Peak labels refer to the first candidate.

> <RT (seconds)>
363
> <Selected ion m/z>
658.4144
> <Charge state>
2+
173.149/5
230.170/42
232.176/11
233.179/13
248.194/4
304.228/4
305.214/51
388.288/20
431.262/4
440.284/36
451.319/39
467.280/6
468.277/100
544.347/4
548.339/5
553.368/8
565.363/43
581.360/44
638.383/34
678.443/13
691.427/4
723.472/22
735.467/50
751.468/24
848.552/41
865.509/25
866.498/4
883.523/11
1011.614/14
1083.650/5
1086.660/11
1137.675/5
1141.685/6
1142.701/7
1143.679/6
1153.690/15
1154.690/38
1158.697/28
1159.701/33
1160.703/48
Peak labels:
y1 451.319
y3 565.363
y4 678.443
y6 848.552
b1 468.277
b3 638.383
b4 751.468
b6 865.509
y3-NH3 548.339
a1 440.284
a4 723.472
cleaved tag 305.214
Peptide matches:
1. [TMTpro]-YGLLGGK[TMTpro] (55%)
2. [TMTpro]-YLGLGGK[TMTpro] (30%)
3. other (15%)

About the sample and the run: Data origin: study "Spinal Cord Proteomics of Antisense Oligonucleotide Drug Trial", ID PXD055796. The sample was taken from Homo sapiens. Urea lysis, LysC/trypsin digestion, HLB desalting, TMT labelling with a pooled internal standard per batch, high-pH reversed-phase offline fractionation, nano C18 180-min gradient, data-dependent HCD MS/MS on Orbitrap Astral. Conditions of this sample: run type: fraction series; material: spinal cord tissue; extract: high-pH reversed-phase peptide fraction; fraction: 28. Protein digestion was performed with trypsin. The instrument in this experiment was Orbitrap Astral; ions were fragmented by HCD.